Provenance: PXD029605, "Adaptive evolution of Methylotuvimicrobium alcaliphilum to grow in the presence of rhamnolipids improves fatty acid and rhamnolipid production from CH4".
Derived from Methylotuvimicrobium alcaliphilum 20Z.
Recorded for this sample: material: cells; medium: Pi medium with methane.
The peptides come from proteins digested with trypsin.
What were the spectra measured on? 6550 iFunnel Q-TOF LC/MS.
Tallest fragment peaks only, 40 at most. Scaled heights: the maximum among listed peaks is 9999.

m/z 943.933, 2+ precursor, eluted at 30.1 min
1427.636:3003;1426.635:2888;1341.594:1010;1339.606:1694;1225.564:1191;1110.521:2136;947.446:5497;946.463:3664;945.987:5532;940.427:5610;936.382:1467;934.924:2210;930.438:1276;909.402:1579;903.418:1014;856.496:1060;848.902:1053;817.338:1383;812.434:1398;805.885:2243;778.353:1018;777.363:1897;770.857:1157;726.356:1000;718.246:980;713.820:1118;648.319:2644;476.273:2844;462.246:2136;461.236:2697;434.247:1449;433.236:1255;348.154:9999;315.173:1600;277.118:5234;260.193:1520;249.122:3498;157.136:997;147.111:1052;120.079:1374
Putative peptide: FEALSNDGIYEGDSELK, secure
Mods: none | Explained intensity: 68% | Bonds covered: 11 of 16 | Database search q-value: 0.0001 | Protein match: Chaperone protein HtpG (htpG, G4SUC0) | Location: 51-67 | Protein's organism: Methylotuvimicrobium alcaliphilum | Precursor neutral mass: 1885.851 Da
Fragment matches:
120.079	immonium F
147.111	y1
249.122	a2
260.193	y2
277.118	b2
348.154	b3
461.236	b4
476.273	y4
648.319	y6
713.820	y13^2
777.363	y7
805.885	y15^2
817.338	b8-NH3
930.438	b9-NH3
934.924	p-H2O^2
940.427	y8
947.446	b9
1110.521	b10
1225.564	y11
1339.606	y12
1426.635	y13
1427.636	y13 iso1